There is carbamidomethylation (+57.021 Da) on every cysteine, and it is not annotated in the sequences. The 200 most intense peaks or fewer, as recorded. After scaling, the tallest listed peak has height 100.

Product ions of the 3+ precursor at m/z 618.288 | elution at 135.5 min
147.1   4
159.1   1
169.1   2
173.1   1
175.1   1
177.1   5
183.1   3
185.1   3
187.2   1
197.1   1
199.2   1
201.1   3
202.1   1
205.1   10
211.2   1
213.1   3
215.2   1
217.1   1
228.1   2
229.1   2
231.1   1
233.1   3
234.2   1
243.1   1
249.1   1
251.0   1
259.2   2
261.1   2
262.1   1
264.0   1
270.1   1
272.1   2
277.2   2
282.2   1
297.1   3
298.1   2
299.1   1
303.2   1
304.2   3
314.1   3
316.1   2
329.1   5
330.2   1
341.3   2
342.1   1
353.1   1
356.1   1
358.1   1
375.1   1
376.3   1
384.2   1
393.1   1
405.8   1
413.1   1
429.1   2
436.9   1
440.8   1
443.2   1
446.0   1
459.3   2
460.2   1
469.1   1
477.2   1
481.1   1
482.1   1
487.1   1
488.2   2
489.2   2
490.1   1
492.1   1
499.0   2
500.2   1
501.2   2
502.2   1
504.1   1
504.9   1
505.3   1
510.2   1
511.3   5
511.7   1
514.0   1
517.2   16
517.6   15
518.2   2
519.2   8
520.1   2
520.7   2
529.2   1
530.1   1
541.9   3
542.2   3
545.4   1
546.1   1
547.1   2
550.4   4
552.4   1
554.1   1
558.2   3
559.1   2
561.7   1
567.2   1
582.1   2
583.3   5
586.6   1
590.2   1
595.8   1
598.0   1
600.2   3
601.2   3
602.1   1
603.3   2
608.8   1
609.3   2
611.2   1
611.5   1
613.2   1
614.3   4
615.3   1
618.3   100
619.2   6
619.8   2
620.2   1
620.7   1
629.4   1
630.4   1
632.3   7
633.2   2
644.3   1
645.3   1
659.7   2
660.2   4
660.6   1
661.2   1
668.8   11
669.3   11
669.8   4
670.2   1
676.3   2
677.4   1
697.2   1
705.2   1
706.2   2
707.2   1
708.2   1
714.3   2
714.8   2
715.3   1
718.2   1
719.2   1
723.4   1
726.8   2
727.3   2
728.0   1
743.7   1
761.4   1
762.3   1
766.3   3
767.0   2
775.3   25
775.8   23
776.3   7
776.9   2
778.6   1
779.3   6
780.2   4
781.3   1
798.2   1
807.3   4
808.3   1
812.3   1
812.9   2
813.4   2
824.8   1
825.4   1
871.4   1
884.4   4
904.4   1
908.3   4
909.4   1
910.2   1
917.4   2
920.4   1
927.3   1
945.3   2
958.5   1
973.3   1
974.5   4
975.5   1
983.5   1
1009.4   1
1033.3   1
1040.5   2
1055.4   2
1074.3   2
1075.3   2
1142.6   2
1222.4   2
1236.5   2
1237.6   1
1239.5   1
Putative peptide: EANSDPPSFEFLW(+3.99)GPR (confidence 90%)
Modifications: oxidation to kynurenine on W13
Chemical formula: C84H117N21O27
Calculated monoisotopic mass: 1851.8428 Da
Matched intensity: 16%
Cleavages seen: 12 of 15
Protein match: Melanoma-associated antigen B4 (Mageb4, A2A9R3)
Residues the ladder does not order: E1-A2, N3-S4
Ions assigned: 175.1 y(1); 272.1 y(2); 329.1 y(3); 519.2 y(4); 632.3 y(5); 779.3 y(6); 908.3 y(7); 1055.4 y(8); 1142.6 y(9); 669.3 y(11)++; 726.8 y(12)++; 201.1 b(2); 517.2 b(5); 945.3 b(9); 1074.3 b(10); 183.1 b(2)-H2O; 297.1 b(3)-H2O; 499.0 b(5)-H2O; 173.1 a(2); 500.2 b(5)-H2O iso1; 520.1 y(4) iso1; 633.2 y(5) iso1; 909.4 y(7) iso1

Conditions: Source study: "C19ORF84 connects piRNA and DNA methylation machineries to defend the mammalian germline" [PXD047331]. Species: Mus musculus. The digestion used trypsin. Precursors were fragmented using HCD; instrument: Orbitrap Fusion Lumos. Low-resolution MS/MS; allow 0.5 m/z on fragment masses.